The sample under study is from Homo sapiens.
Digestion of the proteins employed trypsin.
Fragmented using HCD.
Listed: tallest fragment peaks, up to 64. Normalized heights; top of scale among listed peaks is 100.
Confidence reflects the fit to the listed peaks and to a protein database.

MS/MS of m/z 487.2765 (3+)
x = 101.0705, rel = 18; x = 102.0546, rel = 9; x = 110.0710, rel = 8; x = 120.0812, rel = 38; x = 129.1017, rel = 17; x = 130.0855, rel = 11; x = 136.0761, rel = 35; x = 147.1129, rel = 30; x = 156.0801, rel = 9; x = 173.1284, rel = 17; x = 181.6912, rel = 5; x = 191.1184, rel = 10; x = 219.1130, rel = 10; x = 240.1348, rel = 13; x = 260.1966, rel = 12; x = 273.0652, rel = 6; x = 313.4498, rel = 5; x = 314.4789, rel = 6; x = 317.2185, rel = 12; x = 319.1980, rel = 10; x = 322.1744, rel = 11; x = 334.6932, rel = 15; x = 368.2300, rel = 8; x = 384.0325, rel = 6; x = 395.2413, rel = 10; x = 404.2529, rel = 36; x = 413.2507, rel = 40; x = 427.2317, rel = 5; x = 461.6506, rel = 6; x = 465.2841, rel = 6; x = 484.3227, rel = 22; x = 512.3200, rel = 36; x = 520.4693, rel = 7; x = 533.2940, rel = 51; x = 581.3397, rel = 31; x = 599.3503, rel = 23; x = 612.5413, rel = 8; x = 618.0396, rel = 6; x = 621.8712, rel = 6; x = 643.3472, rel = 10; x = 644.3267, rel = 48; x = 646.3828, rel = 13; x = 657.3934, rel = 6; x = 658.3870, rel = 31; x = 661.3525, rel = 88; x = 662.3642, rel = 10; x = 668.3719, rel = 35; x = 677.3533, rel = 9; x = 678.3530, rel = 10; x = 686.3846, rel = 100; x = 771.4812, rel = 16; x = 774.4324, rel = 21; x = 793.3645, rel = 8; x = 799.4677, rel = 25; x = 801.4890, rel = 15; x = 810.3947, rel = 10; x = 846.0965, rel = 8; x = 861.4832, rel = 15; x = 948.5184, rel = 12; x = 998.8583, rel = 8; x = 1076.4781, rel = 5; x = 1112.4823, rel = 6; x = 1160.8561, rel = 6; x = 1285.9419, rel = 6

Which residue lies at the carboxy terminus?
K, that is, lysine.

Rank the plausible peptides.
1) [Acetyl]-RLTVSSLQESGLK, probability 0.99

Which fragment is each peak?
101.0705 → Q immonium
102.0546 → E immonium
129.1017 → y1-H2O
130.0855 → y1-NH3
147.1129 → y1
260.1966 → y2
317.2185 → y3
322.1744 → y6-H2O++
334.6932 → b6-H2O++
395.2413 → b3-H2O
404.2529 → y4
413.2507 → b3
484.3227 → a4
512.3200 → b4
533.2940 → y5
581.3397 → b5-H2O
599.3503 → b5
643.3472 → y6-H2O
644.3267 → y6-NH3
658.3870 → a6
661.3525 → y6
668.3719 → b6-H2O
686.3846 → b6
774.4324 → y7
799.4677 → b7

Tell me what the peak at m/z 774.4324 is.
m/z 774.4324 corresponds to y7, i.e. the last 7 residues (LQESGLK), charge 1+.